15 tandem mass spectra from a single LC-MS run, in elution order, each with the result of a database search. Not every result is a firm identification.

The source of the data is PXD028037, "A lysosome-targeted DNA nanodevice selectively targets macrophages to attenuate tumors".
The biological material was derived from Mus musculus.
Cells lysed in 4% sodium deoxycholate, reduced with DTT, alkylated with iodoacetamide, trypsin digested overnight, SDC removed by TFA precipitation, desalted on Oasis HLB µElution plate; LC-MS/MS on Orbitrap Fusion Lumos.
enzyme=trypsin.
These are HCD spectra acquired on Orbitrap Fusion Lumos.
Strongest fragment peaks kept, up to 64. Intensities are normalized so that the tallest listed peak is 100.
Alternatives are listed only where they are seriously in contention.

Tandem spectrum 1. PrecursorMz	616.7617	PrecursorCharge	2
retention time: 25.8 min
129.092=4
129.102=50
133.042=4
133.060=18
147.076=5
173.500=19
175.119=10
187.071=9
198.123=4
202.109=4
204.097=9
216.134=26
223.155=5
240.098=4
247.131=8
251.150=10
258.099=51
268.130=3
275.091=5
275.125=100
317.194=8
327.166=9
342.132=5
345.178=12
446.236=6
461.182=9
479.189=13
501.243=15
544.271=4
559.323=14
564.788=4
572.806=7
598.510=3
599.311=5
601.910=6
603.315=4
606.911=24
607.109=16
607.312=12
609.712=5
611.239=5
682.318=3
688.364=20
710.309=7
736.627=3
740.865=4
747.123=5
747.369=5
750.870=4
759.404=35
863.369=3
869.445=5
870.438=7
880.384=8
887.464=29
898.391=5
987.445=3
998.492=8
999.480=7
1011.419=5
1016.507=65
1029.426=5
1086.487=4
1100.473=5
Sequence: GAC(cam)ANHVSTMAN (0.75)
What each peak is:
mz,ion
133.042,immonium C(cam)
133.060,y1
187.071,y2-NH3
204.097,y2
342.132,b4-H2O
611.239,b6
682.318,a7
710.309,b7
880.384,b9-H2O
898.391,b9
1011.419,b10-H2O
1029.426,b10
1100.473,b11

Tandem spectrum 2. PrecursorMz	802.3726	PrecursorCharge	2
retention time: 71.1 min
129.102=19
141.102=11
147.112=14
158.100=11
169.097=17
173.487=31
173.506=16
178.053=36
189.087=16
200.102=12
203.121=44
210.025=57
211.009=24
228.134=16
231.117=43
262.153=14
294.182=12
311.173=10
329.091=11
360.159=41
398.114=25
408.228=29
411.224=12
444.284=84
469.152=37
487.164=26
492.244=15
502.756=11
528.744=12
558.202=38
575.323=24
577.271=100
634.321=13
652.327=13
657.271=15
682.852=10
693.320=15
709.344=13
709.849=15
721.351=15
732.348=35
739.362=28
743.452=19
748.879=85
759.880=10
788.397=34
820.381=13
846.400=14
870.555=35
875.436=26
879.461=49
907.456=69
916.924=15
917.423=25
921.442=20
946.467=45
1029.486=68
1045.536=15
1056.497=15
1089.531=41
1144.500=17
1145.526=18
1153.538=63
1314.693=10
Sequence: MVEVDPEAPTEEEK isolated at M+1 (0.75)
What each peak is:
mz,ion
129.102,y1-H2O
147.112,y1
203.121,a2
231.117,b2
360.159,b3
732.348,y6
1029.486,y9
1144.500,y10

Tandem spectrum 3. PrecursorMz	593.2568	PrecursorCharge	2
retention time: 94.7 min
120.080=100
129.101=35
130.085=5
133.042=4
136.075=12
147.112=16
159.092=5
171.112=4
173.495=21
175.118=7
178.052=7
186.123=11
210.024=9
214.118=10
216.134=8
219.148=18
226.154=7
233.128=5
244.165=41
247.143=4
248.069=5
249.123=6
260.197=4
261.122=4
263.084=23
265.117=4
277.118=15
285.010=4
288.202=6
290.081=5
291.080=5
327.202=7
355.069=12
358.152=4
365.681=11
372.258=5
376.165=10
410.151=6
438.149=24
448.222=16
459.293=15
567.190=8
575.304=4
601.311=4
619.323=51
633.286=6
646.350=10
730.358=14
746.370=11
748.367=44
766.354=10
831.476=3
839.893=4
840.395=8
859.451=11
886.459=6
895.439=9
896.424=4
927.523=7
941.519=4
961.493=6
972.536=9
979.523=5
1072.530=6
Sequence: C(pyrocam)FFEC(cam)SKPK (0.75)
What each peak is:
mz,ion
120.080,immonium F
129.101,y1-H2O
130.085,y1-NH3
133.042,immonium C(cam)
147.112,y1
216.134,int(SK)
226.154,y2-H2O
244.165,y2
248.069,int(C(cam)S)
249.123,int(FE-CO)
263.084,a2
277.118,int(FE)
290.081,int(EC(cam))
291.080,b2
358.152,int(C(cam)SK-H2O)
365.681,y6-H2O++
372.258,y3
376.165,int(C(cam)SK)
410.151,a3
438.149,b3
448.222,y7++
459.293,y4
567.190,b4
601.311,y5-H2O
619.323,y5
730.358,y6-H2O
748.367,y6
895.439,y7

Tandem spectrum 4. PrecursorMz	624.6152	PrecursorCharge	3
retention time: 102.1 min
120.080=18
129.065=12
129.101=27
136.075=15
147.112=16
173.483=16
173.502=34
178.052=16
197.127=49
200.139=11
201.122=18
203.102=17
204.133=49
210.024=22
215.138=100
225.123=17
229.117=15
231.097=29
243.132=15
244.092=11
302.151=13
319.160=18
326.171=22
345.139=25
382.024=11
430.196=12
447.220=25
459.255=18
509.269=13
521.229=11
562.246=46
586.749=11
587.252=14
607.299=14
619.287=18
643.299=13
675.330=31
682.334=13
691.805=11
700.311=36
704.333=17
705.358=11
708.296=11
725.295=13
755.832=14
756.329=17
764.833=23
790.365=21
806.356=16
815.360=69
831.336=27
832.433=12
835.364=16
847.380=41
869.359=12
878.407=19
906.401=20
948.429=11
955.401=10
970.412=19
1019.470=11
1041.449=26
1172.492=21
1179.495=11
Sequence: EITENLMATGDLDQDGK, carrying a sodium ion in place of a proton (+21.982 Da) at an undetermined site (0.90)
What each peak is:
mz,ion
129.101,y1-H2O
147.112,y1
201.122,int(LD-CO)
203.102,int(TE-CO)
204.133,y2
215.138,a2
225.123,b2-H2O
229.117,int(LD)
231.097,int(TE)
243.132,b2
244.092,int(EN)
319.160,y3
326.171,b3-H2O
345.139,int(TEN)
430.196,y4-NH3
447.220,y4
521.229,y10++
562.246,y5
586.749,y11++
587.252,y11++ M+1
643.299,y12++
675.330,y6
682.334,b6-H2O
691.805,y13-NH3++
700.311,y13++
755.832,y14-H2O++
756.329,y14-NH3++
764.833,y14++
806.356,y15-H2O++
815.360,y15++
869.359,y8
970.412,y9
1041.449,y10
1172.492,y11
1179.495,b11-H2O

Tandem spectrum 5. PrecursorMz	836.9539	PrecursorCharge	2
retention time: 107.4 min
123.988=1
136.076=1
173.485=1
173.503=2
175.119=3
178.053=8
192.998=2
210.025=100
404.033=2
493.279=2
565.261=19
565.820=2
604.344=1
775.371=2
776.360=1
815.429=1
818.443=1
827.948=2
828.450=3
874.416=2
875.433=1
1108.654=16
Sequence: VAVSADPNVPNVIVTR with a sodium ion in place of a proton (+21.982 Da) (unlocalised) (0.40)
What each peak is:
mz,ion
175.119,y1
565.261,b6
776.360,b8
827.948,precursor-H2O++
828.450,precursor-NH3++
875.433,b9
1108.654,y10

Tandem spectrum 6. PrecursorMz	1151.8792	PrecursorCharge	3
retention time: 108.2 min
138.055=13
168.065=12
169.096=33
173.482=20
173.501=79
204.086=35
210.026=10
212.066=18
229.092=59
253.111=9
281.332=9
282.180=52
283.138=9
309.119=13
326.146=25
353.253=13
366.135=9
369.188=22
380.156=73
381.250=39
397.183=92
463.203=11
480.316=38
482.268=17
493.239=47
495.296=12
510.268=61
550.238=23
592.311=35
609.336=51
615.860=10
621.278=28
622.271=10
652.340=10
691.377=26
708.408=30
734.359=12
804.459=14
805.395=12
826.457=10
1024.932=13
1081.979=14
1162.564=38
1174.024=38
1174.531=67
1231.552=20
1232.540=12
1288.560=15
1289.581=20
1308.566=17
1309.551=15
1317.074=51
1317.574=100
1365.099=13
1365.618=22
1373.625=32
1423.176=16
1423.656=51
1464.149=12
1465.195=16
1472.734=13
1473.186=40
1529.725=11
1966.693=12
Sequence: NNPAIVVIGNN(deam)GQINYDHQNDGATQALASC(cam)QR (0.75); or NNPAIVVIGNNGQIN(deam)YDHQNDGATQALASC(cam)QR (0.10); or NNPAIVVIGNNGQINYDHQN(deam)DGATQALASC(cam)QR (0.10)
What each peak is, taking the likeliest candidate:
mz,ion
169.096,int(PA)
212.066,b2-NH3
229.092,b2
282.180,int(PAI)
283.138,int(NPA)
309.119,b3-NH3
326.146,b3
369.188,a4
380.156,b4-NH3
381.250,int(PAIV)
397.183,b4
463.203,y3
480.316,int(PAIVV)
493.239,b5-NH3
510.268,b5
550.238,y4
592.311,b6-NH3
609.336,b6
621.278,y5
691.377,b7-NH3
708.408,b7
734.359,y6
804.459,b8-NH3
805.395,y7
1024.932,y18++
1162.564,y11
1174.024,y21++
1174.531,y21++ M+1
1231.552,y22++
1288.560,y23++
1308.566,y24-NH3++
1317.074,y24++
1317.574,y24++ M+1
1365.099,y25-NH3++
1373.625,y25++
1423.176,y26++
1464.149,y27-NH3++

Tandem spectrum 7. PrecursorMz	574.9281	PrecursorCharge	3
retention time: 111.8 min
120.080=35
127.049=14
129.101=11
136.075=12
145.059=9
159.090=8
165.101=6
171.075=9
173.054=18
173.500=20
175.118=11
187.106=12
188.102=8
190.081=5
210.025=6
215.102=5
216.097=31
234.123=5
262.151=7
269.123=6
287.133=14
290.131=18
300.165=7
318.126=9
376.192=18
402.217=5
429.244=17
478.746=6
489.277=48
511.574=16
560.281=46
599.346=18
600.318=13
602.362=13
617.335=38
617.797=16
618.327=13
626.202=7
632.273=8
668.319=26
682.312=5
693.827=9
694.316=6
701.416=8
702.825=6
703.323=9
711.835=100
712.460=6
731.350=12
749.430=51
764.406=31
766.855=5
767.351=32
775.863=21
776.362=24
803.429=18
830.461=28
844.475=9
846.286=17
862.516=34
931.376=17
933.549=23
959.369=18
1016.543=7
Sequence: GDQSTDYGIFQINSR, carrying a sodium ion in place of a proton (+21.982 Da) at an undetermined site (0.90)
What each peak is:
mz,ion
120.080,immonium F
136.075,immonium Y
145.059,a2
173.054,b2
175.118,y1
188.102,int(QS-CO)
216.097,int(QS)
262.151,y2
300.165,y5-H2O++
376.192,y3
489.277,y4
617.335,y5
617.797,y10++
626.202,b6
668.319,y11++
702.825,y12-H2O++
703.323,y12-NH3++
711.835,y12++
764.406,y6
766.855,y13-H2O++
767.351,y13-NH3++
775.863,y13++
776.362,y13++ M+1
846.286,b8
931.376,a9
959.369,b9

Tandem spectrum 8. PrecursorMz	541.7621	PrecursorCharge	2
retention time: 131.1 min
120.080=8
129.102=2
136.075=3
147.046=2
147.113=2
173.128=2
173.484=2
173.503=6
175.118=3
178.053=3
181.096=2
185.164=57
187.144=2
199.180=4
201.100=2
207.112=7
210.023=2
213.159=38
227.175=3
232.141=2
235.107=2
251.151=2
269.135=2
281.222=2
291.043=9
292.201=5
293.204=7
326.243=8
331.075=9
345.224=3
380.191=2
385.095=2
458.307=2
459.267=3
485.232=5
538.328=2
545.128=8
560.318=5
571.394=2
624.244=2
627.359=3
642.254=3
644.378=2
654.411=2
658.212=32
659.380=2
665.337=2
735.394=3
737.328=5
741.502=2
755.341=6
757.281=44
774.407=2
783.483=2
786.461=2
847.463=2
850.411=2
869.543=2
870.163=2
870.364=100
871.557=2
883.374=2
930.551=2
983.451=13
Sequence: VLLVLC(cam)GGDD and a sodium ion in place of a proton (+21.982 Da), position not fixed by the fragments (0.90)
What each peak is:
mz,ion
185.164,a2
199.180,int(LL-CO)
213.159,b2
227.175,int(LL)
326.243,b3
385.095,y4
545.128,y5
658.212,y6
757.281,y7
870.364,y8
983.451,y9

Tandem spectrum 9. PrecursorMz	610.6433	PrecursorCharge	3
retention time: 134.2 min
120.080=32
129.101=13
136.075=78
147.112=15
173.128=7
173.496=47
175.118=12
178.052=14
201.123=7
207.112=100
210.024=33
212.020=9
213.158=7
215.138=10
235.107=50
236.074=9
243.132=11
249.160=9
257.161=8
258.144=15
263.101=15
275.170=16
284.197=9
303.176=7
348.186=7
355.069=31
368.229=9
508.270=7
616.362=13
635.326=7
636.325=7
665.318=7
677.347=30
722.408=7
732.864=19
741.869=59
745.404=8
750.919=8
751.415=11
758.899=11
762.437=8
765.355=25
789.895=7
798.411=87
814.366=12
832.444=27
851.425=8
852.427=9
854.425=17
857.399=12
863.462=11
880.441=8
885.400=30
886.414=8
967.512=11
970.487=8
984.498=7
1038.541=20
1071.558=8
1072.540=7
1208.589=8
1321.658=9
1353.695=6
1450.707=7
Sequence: AYLESEVAISEELVQK with a sodium ion in place of a proton (+21.982 Da); the site is not settled (0.90)
What each peak is:
mz,ion
129.101,y1-H2O
136.075,immonium Y
147.112,y1
173.128,int(IS-CO)
201.123,int(IS)
207.112,a2
213.158,int(LV)
215.138,int(LE-CO)
235.107,b2
243.132,int(LE)
257.161,y2-H2O
258.144,y2-NH3
275.170,y2
284.197,int(VAI)
348.186,b3
616.362,y5
677.347,y12++
732.864,y13-H2O++
741.869,y13++
789.895,y14-NH3++
798.411,y14++
854.425,y7
967.512,y8
1038.541,y9
1353.695,y12

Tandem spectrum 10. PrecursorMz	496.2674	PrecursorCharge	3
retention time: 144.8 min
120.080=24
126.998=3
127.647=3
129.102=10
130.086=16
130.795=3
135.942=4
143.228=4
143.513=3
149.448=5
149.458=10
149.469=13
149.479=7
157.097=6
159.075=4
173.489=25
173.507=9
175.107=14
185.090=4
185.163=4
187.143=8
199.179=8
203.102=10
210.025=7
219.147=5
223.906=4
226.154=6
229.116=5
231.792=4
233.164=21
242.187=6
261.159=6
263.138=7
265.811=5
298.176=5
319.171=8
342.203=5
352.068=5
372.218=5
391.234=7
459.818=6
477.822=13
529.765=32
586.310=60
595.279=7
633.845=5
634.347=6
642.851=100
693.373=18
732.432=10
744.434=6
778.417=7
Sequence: no confident match

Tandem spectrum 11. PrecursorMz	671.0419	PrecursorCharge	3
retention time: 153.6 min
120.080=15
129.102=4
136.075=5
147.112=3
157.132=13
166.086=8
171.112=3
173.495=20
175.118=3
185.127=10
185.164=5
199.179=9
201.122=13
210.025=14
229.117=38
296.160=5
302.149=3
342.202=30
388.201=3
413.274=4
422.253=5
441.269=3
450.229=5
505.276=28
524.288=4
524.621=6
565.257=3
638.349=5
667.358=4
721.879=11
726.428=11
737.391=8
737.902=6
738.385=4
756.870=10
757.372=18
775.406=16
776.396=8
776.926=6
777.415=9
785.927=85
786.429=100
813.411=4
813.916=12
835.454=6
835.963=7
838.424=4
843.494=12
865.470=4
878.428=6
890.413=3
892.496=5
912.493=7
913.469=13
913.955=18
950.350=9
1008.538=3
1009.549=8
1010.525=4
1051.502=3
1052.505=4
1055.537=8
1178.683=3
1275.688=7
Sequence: VELVPPTPAEIPTAIQSVK with a sodium ion in place of a proton (+21.982 Da) (unlocalised) (0.40)
What each peak is:
mz,ion
129.102,y1-H2O
147.112,y1
201.122,a2
229.117,b2
296.160,int(PPT)
342.202,b3
413.274,a4
422.253,y8++
441.269,b4
638.349,y12++
737.391,y14++
776.926,y15-H2O++
777.415,y15-NH3++
785.927,y15++
786.429,y15++ M+1
835.454,y16++
843.494,y8
1055.537,b10
1275.688,y12

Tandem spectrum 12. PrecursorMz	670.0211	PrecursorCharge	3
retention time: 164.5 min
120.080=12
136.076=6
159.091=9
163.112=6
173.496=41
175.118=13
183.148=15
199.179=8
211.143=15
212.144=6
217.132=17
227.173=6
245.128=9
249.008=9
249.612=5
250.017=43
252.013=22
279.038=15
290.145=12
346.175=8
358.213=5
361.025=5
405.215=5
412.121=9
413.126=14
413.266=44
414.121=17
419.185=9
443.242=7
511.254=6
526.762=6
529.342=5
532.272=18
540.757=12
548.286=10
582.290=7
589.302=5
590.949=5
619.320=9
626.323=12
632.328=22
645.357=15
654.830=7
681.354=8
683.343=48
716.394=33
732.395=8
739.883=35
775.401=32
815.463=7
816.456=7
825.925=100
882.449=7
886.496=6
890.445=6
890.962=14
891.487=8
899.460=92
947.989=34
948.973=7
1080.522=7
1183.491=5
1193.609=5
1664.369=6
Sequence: no peptide assigned

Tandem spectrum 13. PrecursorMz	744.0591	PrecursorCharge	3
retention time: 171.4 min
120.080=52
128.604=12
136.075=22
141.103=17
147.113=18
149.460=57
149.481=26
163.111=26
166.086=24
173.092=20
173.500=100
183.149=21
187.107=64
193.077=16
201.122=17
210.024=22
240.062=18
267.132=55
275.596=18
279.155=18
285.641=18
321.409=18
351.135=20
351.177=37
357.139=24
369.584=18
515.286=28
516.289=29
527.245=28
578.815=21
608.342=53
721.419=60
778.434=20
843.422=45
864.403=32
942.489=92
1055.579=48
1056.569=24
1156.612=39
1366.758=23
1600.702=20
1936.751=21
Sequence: DSLREELVITPLPSGDVAATF (0.90)
Peptide ends: one end was not made by the enzyme
What each peak is:
mz,ion
120.080,immonium F
166.086,y1
267.132,y2
357.139,int(PSGD)
527.245,int(PSGDVA)
578.815,b10++
843.422,b7
864.403,y9
942.489,b8
1055.579,b9
1156.612,b10
1366.758,b12

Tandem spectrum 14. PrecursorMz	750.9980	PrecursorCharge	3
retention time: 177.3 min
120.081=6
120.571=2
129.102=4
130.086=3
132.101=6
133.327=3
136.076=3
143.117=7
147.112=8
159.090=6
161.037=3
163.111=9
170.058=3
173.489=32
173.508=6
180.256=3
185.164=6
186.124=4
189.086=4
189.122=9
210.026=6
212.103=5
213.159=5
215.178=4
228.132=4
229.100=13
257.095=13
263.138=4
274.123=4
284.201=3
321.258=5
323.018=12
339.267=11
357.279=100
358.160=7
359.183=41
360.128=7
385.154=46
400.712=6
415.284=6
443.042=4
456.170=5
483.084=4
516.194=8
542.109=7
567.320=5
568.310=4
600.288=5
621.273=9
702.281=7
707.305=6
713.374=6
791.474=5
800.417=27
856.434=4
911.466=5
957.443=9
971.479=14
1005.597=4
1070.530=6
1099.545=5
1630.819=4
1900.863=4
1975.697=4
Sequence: C(cam)IQ(-nh3)MWFDSTQGNPNEDVVK (0.40)
What each peak is:
mz,ion
120.081,immonium F
129.102,y1-H2O
130.086,y1-NH3
147.112,y1
159.090,immonium W
274.123,b2
385.154,b3
400.712,y7++
456.170,int(PNED)
516.194,b4
702.281,b5
800.417,y7
971.479,y9
1099.545,y10

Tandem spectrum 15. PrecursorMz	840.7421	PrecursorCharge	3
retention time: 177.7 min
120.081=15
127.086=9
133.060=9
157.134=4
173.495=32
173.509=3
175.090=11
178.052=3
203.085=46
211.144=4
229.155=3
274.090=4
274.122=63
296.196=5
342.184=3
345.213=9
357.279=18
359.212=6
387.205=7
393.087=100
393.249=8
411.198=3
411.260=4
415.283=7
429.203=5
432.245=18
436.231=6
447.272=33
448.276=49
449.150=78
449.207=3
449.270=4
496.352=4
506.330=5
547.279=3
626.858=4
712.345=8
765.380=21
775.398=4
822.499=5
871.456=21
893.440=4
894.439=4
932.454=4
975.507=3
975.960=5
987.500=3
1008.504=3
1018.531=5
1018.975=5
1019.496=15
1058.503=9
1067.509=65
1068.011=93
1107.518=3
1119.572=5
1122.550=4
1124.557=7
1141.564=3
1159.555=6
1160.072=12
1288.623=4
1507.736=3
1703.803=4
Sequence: AMALPSSGEGLAFFTFPNIDSPTK plus a sodium ion in place of a proton (+21.982 Da), site not determined (0.40)
What each peak is:
mz,ion
120.081,immonium F
175.090,a2
203.085,b2
274.122,b3
345.213,y3
359.212,a4
387.205,b4
432.245,y4
436.231,y8++
547.279,y5
871.456,y8
894.439,y16-H2O++
1018.531,y9
1018.975,y19++
1058.503,y20-H2O++
1067.509,y20++
1068.011,y20++ M+1
1107.518,b12
1119.572,y10
1159.555,y22++